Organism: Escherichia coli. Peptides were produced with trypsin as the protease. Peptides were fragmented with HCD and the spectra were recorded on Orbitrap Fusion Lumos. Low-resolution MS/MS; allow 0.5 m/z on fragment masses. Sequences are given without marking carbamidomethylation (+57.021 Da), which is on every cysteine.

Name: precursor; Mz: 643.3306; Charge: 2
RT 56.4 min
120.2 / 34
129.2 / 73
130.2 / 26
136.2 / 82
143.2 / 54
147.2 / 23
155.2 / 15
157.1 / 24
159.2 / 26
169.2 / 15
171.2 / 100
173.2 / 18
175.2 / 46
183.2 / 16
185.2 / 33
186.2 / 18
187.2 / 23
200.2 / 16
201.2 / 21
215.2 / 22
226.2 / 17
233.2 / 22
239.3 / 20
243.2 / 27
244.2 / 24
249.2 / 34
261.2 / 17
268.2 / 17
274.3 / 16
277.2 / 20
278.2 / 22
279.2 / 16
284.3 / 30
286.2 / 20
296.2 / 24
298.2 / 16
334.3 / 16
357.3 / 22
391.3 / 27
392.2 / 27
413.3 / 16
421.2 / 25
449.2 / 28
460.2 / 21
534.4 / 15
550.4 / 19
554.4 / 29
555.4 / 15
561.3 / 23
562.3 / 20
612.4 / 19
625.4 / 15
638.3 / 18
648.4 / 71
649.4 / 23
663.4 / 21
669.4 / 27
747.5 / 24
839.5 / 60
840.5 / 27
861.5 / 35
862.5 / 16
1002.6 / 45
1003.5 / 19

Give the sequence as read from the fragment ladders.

The precursor at m/z 643.3306, charge 2+, has a neutral mass of 1284.647 Da.

Starting from water plus a proton (19.018), the y series reads from the C-terminus:
y1 175.2: +156.2 = R
y2 274.3: +99.1 = V
y3 460.2: +185.9 = W
y4 561.3: +101.1 = T
y5 648.4: +87.1 = S
y6 747.5: +99.1 = V
y7 861.5: +114.0 = N
Step from the last y ion to MH+: 424.2 = a gap, left open

b series read N-terminus first; origin at a proton (1.007):
b? 183.2: +182.2 = a gap, left open
b? 296.2: +113.0 = L/I
b? 638.3: +342.1 = maybe R + W; order not shown

Joining the ladders at b 296.2 and y 861.5: 129.0 = E

From these steps alone: {182.2}LENVSTWVR. Read L as L or I.

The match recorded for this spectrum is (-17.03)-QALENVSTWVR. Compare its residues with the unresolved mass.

(-17.03)-QA accounts for the 182.2 gap (calc. 182.069).
Peptide mass: 1284.646 Da (calculated).

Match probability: 0.99
Fragment ions: 155.2 a2+ | 157.1 y1-H2O+ | 159.2 W immonium | 175.2 y1+ | 183.2 b2+ | 268.2 a3+ | 274.3 y2+ | 278.2 b3-H2O+ | 296.2 b3+ | 460.2 y3+ | 561.3 y4+ | 638.3 b6+ | 648.4 y5+ | 649.4 y5+ 13C | 747.5 y6+ | 861.5 y7+ | 862.5 y7+ 13C